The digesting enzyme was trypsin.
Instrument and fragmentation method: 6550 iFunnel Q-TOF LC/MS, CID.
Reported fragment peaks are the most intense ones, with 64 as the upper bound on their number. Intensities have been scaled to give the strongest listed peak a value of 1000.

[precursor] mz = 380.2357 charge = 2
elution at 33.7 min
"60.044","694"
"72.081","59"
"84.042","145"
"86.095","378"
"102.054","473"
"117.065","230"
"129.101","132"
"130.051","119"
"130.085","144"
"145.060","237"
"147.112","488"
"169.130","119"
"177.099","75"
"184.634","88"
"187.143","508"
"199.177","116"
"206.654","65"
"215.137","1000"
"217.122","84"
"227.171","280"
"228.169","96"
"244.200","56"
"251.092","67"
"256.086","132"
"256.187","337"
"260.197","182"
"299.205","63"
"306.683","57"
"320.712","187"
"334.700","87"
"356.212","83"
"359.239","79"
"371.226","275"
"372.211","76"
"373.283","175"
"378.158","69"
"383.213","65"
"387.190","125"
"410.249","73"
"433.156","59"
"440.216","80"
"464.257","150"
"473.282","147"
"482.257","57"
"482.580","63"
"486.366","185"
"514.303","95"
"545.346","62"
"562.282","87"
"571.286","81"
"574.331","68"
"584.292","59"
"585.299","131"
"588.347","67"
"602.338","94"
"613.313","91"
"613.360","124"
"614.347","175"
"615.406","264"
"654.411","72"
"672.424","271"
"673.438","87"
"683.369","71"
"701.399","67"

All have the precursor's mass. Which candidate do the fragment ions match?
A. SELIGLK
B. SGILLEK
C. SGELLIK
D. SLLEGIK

(C)
b and y ions that find a matching peak: 4 for A, 6 for B, 9 for C and 4 for D.

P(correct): 99%
Ion assignments: 60.04 a1, 86.10 L/I immonium, 102.05 E immonium, 117.07 a2, 129.10 y1-H2O, 130.09 y1-NH3, 145.06 b2, 147.11 y1, 260.20 y2, 299.21 y5-H2O++, 371.23 precursor-H2O++, 373.28 y3, 387.19 b4, 482.26 b5-H2O, 486.37 y4, 613.36 b6, 615.41 y5, 654.41 y6-H2O, 672.42 y6